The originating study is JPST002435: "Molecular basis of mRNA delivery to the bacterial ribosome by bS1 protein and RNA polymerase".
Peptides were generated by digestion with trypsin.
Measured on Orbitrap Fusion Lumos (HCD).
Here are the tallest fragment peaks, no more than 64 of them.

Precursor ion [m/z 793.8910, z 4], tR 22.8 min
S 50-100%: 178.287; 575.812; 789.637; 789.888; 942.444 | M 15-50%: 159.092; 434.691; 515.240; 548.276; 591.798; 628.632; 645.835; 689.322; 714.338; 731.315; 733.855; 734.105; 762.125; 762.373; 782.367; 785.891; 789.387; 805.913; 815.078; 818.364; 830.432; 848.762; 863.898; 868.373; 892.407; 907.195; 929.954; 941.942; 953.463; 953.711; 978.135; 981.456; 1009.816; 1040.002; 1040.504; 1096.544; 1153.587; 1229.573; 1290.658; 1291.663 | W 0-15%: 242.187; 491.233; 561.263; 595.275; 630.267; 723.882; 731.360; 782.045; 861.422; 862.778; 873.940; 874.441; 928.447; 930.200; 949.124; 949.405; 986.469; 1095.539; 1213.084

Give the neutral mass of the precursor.
Taking the proton mass 1.00728 off the m/z and then multiplying by 4 gives 3171.535 Da.

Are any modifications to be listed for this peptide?
Yes; carbamidomethylation on C27.

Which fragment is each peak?
y7++	434.691
y8++	491.233
y4	515.240
b11++	548.276
b17+++	595.275
y5	630.267
y11++	645.835
y13++	723.882
y6	731.315
b8	731.360
b15++	782.367
precursor-H2O++++	789.387
precursor-NH3++++	789.637
precursor-NH3++++ 13C	789.888
b9	830.432
b16++	863.898
y7	868.373
y15++	873.940
y15++ 13C	874.441
b17++	892.407
y16-NH3++	929.954
b18++	941.942
b18++ 13C	942.444
y8	981.456
b20++	1040.002
b20++ 13C	1040.504
b11	1095.539
b21++	1096.544
y11	1290.658
y11 13C	1291.663

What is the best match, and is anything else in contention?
{"GAISGAHHVHQMAEHYGVPVILHTDHC[Carbamidomethyl]AK": 0.99}

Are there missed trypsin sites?
No.

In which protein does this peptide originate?
Fructose-bisphosphate aldolase class 2 (fbaA, P0AB72), residues 86 to 114.

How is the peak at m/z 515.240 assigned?
The ion y4 accounts for m/z 515.240: the last 4 residues (HCAK), charge 1+.

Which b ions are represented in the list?
b8, b9, b11, b15, b16, b17, b18, b20 and b21.